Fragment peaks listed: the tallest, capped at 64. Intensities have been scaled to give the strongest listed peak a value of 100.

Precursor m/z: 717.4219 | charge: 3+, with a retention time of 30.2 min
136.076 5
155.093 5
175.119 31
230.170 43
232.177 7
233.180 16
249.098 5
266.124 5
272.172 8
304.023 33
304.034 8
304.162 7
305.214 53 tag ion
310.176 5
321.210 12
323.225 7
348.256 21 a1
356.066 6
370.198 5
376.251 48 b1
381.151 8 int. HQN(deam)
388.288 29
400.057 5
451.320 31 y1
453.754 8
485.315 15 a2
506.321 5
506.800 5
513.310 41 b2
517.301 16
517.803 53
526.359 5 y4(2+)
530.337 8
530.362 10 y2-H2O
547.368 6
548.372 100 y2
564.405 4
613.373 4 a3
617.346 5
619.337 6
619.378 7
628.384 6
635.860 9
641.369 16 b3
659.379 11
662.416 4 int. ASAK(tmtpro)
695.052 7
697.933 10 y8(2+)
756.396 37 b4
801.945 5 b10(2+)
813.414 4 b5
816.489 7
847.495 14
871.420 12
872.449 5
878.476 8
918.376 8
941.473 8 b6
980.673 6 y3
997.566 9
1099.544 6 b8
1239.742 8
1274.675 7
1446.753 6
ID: (tmtpro)-AHQN(deam)GQASAK(tmtpro)PK(tmtpro)
Est. probability: 99%
Mods: a TMTpro tag on the N-terminus, deamidation on N4, a TMTpro tag on K10 and a TMTpro tag on K12
Calculated mass: 2149.2425 Da
Precursor error: +0.6 ppm
Matched intensity: 47%

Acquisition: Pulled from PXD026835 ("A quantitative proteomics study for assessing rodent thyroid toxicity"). This one is from Rattus norvegicus. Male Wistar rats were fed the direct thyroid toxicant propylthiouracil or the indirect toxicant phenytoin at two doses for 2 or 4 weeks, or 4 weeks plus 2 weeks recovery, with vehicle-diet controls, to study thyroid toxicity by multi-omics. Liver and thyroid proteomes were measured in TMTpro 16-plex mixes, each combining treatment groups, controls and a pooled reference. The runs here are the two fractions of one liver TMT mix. Recorded for this sample: strain: Wistar (RjHan:WI), male; material: liver; fraction: 2. The digesting enzyme was trypsin. Acquisition details: instrument Q Exactive HF, fragmentation HCD.